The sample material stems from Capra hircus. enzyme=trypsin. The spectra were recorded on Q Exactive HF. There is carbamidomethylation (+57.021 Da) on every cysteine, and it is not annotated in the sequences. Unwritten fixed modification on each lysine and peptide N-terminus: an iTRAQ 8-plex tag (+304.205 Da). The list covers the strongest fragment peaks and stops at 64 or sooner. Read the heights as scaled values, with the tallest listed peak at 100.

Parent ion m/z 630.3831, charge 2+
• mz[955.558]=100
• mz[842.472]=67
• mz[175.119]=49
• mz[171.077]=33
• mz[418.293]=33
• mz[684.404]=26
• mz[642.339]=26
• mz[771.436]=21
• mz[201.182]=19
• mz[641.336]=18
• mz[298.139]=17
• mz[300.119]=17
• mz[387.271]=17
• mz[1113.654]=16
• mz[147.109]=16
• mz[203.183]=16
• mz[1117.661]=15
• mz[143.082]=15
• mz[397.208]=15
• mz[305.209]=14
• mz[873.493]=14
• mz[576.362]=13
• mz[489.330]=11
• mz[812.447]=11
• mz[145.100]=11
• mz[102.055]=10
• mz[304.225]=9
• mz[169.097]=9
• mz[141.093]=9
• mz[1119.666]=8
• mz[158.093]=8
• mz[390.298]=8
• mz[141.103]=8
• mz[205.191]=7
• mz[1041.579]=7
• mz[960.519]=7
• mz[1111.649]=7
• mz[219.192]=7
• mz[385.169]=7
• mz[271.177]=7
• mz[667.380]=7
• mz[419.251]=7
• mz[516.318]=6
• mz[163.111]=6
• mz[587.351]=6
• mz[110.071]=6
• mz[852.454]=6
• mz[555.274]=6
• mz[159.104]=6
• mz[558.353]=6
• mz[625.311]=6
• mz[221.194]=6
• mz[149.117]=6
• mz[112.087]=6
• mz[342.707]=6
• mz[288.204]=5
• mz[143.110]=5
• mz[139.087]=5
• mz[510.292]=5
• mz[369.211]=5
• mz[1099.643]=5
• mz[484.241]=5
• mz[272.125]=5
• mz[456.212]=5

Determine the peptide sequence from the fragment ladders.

A precursor at m/z 630.3831 with charge 2+ means a neutral mass of 1258.752 Da.

Start at 19.018 (water plus a proton) and follow the y series from the C-terminus:
y1 175.119: +156.101 = R
y2 288.204: +113.085 = L/I
y3 387.271: +99.067 = V
y4 516.318: +129.047 = E
y5 587.351: +71.033 = A
y6 684.404: +97.053 = P
y7 771.436: +87.032 = S
y8 842.472: +71.036 = A
From the last y ion to the whole peptide (MH+): 417.29 = L/I with the terminal +304.21

Here is the b series, read from the N-terminus and starting from a proton (1.007):
b1 418.293: +417.286 = L/I with the terminal +304.21
b2 489.330: +71.037 = A
b3 576.362: +87.032 = S
b? 873.493: +297.131 = a stretch of undetermined residues
Difference between MH+ less water and the last b ion: 368.26 = a stretch of undetermined residues

The sequence assigned to this spectrum is IASPAEVIR, and its computed mass is 1258.755 Da. Telling L from I takes more than these masses.

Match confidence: 99%
Assignments: [(102.055, "E immonium"), (112.087, "R-NH3 immonium"), (158.093, "y1-NH3"), (175.119, "y1"), (271.177, "y2-NH3"), (288.204, "y2"), (298.139, "internal PAE"), (342.707, "y6(2+)"), (385.169, "internal SPAE"), (387.271, "y3"), (390.298, "a1"), (397.208, "internal PAEV"), (418.293, "b1"), (489.330, "b2"), (510.292, "internal PAEVI"), (516.318, "y4"), (558.353, "b3-H2O"), (576.362, "b3"), (587.351, "y5"), (667.380, "y6-NH3"), (684.404, "y6"), (771.436, "y7"), (842.472, "y8"), (873.493, "b6")]